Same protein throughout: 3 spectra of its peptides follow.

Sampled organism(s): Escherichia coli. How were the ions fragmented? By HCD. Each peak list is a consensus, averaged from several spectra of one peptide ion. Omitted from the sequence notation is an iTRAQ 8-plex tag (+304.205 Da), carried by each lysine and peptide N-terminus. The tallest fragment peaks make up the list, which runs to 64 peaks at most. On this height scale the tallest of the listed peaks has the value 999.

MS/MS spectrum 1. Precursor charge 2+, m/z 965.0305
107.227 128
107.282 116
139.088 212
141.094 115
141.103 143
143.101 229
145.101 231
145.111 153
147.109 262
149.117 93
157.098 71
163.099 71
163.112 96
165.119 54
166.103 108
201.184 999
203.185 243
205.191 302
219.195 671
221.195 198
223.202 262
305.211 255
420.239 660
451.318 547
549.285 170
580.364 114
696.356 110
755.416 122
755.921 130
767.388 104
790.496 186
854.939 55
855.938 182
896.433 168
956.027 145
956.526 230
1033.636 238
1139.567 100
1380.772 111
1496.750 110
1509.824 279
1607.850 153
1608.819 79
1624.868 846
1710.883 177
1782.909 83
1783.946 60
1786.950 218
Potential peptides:
* DEFAESRPLEK (99%)
Fragment ions: {"intact tag": 305.211, "b1": 420.239, "y1": 451.318, "b2": 549.285, "y2": 580.364, "b3": 696.356, "y10 2+": 755.416, "y10 2+ 13C": 755.921, "b4": 767.388, "y4": 790.496, "b5": 896.433, "p-H2O 2+": 956.027, "p-NH3 2+": 956.526, "y6": 1033.636, "b7": 1139.567, "y9": 1380.772, "y10": 1509.824}

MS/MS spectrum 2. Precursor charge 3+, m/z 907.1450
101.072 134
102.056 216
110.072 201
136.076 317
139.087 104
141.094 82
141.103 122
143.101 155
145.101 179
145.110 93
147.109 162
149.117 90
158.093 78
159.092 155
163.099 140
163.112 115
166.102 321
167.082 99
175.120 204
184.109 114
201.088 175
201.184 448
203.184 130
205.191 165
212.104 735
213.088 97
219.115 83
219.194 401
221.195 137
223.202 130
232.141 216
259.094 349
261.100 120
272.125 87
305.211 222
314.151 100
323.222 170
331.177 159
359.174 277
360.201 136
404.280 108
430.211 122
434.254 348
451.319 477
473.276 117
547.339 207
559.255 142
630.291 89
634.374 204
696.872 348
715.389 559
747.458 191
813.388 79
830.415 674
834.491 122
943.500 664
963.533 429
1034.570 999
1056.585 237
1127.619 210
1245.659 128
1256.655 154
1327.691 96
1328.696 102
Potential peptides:
* EISLSEAPNFAEAIIN(deam)NQIQGR (98%)
Fragment ions: {"Q immonium": 101.072, "E immonium": 102.056, "y1-NH3": 158.093, "y1": 175.120, "int(PN-CO)": 184.109, "int(EA)": 201.088, "int(PN)": 212.104, "int(FA)": 219.115, "y2": 232.141, "int(AEA)": 272.125, "intact tag": 305.211, "int(PNF)": 359.174, "y3": 360.201, "int(APNF)": 430.211, "b1": 434.254, "b2": 547.339, "int(PNFAE)": 559.255, "int(PNFAEA)": 630.291, "b3": 634.374, "y6": 715.389, "b4": 747.458, "y7-NH3": 813.388, "y7": 830.415, "b5": 834.491, "y8": 943.500, "b6": 963.533, "b7": 1034.570, "y9": 1056.585, "y10": 1127.619, "b9": 1245.659, "y11": 1256.655, "y12": 1327.691, "y12 13C": 1328.696}

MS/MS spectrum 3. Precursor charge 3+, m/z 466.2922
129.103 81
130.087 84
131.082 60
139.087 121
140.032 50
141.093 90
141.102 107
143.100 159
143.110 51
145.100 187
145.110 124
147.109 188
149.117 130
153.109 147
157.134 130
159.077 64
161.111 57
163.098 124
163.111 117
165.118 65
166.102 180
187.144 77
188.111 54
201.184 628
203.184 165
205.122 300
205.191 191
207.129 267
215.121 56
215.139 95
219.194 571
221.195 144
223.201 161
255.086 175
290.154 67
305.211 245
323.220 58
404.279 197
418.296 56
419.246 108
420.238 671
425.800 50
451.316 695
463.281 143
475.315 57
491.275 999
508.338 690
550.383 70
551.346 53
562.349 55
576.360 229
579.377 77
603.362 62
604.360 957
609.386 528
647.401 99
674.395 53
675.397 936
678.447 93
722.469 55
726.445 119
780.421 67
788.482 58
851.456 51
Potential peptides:
* DALAITGK (99%)
Fragment ions: {"int(TG-CO)": 131.082, "int(TG)": 159.077, "int(IT-CO)": 187.144, "int(IT)": 215.139, "intact tag": 305.211, "b1": 420.238, "y1": 451.316, "a2": 463.281, "b2": 491.275, "y2": 508.338, "a3": 576.360, "b3": 604.360, "y3": 609.386, "a4": 647.401, "b4": 675.397, "y4": 722.469, "b5": 788.482}

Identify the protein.
Probable acrylyl-CoA reductase AcuI (acuI, P26646).

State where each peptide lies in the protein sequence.
DALAITGK (43-50), DEFAESRPLEK (199-209), EISLSEAPNFAEAIINNQIQGR (297-318).

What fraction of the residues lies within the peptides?
They account for 41 of the protein's 324 residues (13%).